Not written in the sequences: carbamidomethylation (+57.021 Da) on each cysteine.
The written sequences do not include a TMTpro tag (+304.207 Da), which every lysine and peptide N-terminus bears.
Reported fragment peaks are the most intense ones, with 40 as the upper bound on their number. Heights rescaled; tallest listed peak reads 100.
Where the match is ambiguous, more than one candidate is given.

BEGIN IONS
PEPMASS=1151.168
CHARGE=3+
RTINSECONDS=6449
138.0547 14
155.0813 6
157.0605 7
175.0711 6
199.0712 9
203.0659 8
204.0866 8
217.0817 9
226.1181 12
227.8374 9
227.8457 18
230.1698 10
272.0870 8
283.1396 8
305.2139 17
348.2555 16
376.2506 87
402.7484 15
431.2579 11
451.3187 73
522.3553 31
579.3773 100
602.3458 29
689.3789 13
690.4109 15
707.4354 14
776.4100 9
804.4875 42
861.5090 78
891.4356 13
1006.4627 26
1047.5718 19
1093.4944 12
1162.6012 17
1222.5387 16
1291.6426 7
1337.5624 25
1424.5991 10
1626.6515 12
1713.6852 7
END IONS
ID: APESSDDSEDSSDSSSGSEEDGEGPQGAK
Estimated probability: 0.99
Could also be: none
PTMs: only the fixed ones
Formula: C123[13C]14H213N33[15N]4O66
Bonds covered: 21 of 28
Protein: Treacle protein (TCOF1, Q13428)
Protein positions: 1139-1167
Organism: Homo sapiens
Matched peaks: 155.08: internal-GP; 157.06: internal-SS-H2O; 175.07: internal-SS; 199.07: internal-ES-H2O; 203.07: internal-SD; 217.08: internal-ES; 226.12: internal-PQ; 283.14: internal-GPQ; 305.21: whole tag; 348.26: a1; 376.25: b1; 402.75: y5^2; 431.26: y6^2; 451.32: y1; 522.36: y2; 579.38: y3; 602.35: b3; 689.38: b4; 690.41: y4-NH3; 707.44: y4; 776.41: b5; 804.49: y5; 861.51: y6; 891.44: b6; 1006.46: b7; 1047.57: y8; 1093.49: b8; 1162.60: y9; 1222.54: b9; 1291.64: y10; 1337.56: b10; 1424.60: b11; 1626.65: b13; 1713.69: b14

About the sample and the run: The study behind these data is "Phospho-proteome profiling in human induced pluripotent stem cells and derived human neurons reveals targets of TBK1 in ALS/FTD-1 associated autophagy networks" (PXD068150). The material is from Homo sapiens. The study identifies TBK1 phosphorylation targets linked to ALS/FTD by comparing isogenic induced pluripotent stem cell lines with different TBK1 genotypes, both as proliferating stem cells and as induced excitatory neurons. Samples were multiplexed with TMTpro 18-plex labels and analysed by phosphoproteomics normalised to protein abundance. Sample details: method: TMTpro 18-plex, Orbitrap HCD MS2. Digest: trypsin. Fragmentation = HCD.